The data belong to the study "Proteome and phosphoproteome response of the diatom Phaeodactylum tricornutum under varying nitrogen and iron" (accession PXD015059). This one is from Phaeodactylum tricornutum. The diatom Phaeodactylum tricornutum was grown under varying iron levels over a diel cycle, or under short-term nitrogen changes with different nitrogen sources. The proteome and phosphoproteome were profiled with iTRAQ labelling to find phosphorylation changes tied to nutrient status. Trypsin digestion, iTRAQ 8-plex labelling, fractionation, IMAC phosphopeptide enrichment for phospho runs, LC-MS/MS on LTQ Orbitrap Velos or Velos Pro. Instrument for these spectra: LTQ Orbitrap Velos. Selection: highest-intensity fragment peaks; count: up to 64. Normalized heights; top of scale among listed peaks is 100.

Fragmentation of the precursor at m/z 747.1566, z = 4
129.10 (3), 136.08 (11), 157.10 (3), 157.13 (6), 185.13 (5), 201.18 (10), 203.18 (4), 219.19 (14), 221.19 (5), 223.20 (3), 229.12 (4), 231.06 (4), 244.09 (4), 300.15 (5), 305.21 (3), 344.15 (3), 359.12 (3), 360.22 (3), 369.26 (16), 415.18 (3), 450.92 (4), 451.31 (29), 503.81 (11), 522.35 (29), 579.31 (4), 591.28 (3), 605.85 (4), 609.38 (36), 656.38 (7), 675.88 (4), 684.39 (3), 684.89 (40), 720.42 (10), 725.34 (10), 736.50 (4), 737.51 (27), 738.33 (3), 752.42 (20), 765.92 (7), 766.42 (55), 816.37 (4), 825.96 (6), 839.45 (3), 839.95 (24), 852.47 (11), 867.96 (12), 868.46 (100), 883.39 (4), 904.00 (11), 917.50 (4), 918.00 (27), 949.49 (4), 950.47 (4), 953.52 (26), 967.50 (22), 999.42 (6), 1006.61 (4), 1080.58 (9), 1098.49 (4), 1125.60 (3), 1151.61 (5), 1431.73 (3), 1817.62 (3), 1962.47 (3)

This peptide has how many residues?
The peptide has 20 residues.

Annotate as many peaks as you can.
b11^2 = 868.46, b9^2 = 766.42, b8^2 = 684.89, y3 = 609.38, y2 = 522.35, y1 = 451.31, b12^2 = 918.00, b1 = 737.51, b13^2 = 953.52, b10^2 = 839.95, y6 = 967.50, b1^2 = 369.26, immonium Y = 136.08, b4^2 = 503.81, y5 = 852.47, y4-NH3 = 720.42, y7 = 1080.58, b7^2 = 656.38, int AL-CO = 157.13, int ALD = 300.15, y8 = 1151.61, int AL = 185.13, b6^2 = 605.85, b4 = 1006.61, y6-NH3 = 950.47, int DD = 231.06, int LD = 229.12, y6-H2O = 949.49, int DQ = 244.09, b8-H2O^2 = 675.88, cleaved tag = 305.21, int GV-CO = 129.10, int LDD = 344.15, y4-H2O^2 = 360.22, int ALDD = 415.18, int DDQ = 359.12, int GV = 157.10

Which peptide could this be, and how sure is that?
[iTRAQ8plex]-K[iTRAQ8plex]PGDFGTGYFGVALDDQSAK[iTRAQ8plex]
Estimated confidence: 99%
Alternatives: nothing close

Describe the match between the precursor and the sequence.
The calculated m/z is 747.1576, so the error is -1.3 ppm.

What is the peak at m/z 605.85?
mz=605.85; ion=b6^2; description=the first 6 residues (KPGDFG), charge 2+

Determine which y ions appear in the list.
y1, y2, y3, y5, y6, y7 and y8.